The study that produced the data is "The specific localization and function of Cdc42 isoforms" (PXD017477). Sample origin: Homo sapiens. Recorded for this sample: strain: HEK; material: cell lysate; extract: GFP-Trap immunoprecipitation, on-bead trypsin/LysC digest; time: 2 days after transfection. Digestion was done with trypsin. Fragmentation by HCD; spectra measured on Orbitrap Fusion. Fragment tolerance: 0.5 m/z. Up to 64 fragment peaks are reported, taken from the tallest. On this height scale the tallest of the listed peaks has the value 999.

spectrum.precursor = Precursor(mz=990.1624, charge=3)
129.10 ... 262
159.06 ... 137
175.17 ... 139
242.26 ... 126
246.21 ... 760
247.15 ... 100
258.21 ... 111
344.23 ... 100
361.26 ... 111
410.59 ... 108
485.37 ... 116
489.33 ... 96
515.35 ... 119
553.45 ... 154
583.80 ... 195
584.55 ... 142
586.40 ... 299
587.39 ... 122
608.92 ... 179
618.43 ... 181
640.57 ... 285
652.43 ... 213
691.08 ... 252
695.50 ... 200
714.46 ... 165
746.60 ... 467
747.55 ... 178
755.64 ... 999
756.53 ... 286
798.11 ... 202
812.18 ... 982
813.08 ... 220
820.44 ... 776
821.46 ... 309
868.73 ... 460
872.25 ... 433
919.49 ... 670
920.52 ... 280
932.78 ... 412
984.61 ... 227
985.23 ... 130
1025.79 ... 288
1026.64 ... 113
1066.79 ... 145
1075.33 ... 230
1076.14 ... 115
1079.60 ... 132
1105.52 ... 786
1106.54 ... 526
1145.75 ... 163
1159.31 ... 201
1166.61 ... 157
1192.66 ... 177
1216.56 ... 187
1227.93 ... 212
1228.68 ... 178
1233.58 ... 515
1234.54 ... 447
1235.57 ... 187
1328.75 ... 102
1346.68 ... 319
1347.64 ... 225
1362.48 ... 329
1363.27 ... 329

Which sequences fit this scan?
KESVAHWEAQITEIIQWVSDEKDAR
Assignment confidence: confident, 99%
Other candidates: none

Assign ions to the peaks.
m/z 755.64: b13(2+)
m/z 812.18: b14(2+)
m/z 1105.52: y9
m/z 820.44: y7
m/z 246.21: y2
m/z 919.49: y8
m/z 1106.54: y9+i
m/z 1233.58: y10
m/z 868.73: b15(2+)
m/z 1234.54: y10+i
m/z 932.78: b16(2+)
m/z 1362.48: b23(2+)
m/z 1346.68: y11
m/z 821.46: y7+i
m/z 1025.79: b17(2+)
m/z 640.57: b11(2+)
m/z 920.52: y8+i
m/z 691.08: b12(2+)
m/z 1075.33: b18(2+)
m/z 1347.64: y11+i
m/z 652.43: b6
m/z 1227.93: y20(2+)
m/z 1159.31: y19(2+)
m/z 583.80: b10(2+)
m/z 1216.56: y10-17
m/z 618.43: y5
m/z 1166.61: b10
m/z 553.45: y9(2+)
m/z 175.17: y1
m/z 159.06: W immonium
m/z 515.35: b5
m/z 361.26: y3
m/z 258.21: b2
m/z 1328.75: y11-18
m/z 344.23: y3-17
m/z 489.33: y4